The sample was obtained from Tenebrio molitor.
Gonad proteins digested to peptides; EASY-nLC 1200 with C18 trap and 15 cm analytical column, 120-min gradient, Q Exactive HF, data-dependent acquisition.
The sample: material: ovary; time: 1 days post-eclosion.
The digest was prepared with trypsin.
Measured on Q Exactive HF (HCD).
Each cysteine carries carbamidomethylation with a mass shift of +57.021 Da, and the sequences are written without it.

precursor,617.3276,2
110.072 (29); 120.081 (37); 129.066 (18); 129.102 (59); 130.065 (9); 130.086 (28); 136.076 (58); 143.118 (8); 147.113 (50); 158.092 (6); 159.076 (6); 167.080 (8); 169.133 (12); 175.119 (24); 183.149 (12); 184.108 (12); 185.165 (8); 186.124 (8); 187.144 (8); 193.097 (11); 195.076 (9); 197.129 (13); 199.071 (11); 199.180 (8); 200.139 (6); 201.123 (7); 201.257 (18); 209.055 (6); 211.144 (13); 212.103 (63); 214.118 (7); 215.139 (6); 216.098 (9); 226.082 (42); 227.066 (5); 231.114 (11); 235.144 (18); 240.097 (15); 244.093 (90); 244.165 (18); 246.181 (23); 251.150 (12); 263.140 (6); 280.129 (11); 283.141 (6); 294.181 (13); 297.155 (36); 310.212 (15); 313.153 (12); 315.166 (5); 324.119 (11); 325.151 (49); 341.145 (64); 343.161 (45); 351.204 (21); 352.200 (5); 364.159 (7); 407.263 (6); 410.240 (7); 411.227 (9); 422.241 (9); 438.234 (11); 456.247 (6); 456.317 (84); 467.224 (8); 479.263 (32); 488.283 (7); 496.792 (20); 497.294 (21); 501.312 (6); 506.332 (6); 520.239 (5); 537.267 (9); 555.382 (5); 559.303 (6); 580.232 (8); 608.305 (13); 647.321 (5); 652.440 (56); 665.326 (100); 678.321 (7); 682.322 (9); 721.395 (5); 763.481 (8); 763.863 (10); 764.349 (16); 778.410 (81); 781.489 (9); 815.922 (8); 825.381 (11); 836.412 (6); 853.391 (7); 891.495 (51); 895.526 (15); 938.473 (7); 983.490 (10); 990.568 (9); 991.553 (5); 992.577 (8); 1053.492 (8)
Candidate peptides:
  ENVLLGEGAGFK: almost certain, 99%
Calculated mass: 1232.6401 Da
Share of listed intensity explained: 41%
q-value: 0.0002
Measured neutral mass: 1232.641 Da
Assignments: 120.081 -> immonium F | 129.102 -> y_1-H2O | 130.086 -> y_1-NH3 | 147.113 -> y_1 | 216.098 -> a_2 | 226.082 -> b_2-H2O | 227.066 -> b_2-NH3 | 244.093 -> b_2 | 294.181 -> y_2 | 315.166 -> a_3 | 325.151 -> b_3-H2O | 343.161 -> b_3 | 351.204 -> y_3 | 422.241 -> y_4 | 438.234 -> b_4-H2O | 456.247 -> b_4 | 479.263 -> y_5 | 608.305 -> y_6 | 647.321 -> y_7-H2O | 665.326 -> y_7 | 778.410 -> y_8 | 891.495 -> y_9 | 990.568 -> y_10